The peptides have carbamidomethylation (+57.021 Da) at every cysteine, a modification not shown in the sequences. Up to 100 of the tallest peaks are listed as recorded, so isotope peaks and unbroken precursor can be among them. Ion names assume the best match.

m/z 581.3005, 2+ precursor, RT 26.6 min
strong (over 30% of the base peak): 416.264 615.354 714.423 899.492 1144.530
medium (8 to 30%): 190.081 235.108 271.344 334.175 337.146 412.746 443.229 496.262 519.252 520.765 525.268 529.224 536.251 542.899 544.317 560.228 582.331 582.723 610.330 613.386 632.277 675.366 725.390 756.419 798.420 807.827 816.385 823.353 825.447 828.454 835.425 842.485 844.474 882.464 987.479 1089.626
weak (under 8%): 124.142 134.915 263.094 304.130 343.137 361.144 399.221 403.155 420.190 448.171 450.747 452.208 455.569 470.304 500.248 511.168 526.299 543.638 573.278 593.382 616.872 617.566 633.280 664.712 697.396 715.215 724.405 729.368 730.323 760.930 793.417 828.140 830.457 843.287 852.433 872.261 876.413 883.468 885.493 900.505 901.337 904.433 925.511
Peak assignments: 235.11 (a2) | 416.26 (y3) | 544.32 (y4) | 615.35 (y5) | 697.40 (y6-NH3) | 714.42 (y6) | 825.45 (y7-NH3) | 842.49 (y7) | 882.46 (y8-NH3) | 883.47 (y8-NH3+i) | 899.49 (y8) | 987.48 (b9)
Peptide: DFGQVAQQLR (prob. 0.99)
Molecular formula: C50H80N16O16
Theoretical neutral mass: 1160.5938 Da
Error: -6.3 ppm
Share of listed intensity explained: 40%
Bonds covered: 7 of 9
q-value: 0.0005
Source protein: Conserved oligomeric Golgi complex subunit 6 (PDIGIT_LOCUS8008, A0A9W4UGJ7)
Residues: 92-101
Species: Periconia digitata
Stretches of unproven order: D1-F2, Q8-L9

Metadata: Sample organism: Periconia digitata. Experimental condition: strain: Y3 (CNCM I-4278); material: mycelium. Proteolytic enzyme: trypsin. The instrument used was timsTOF Pro.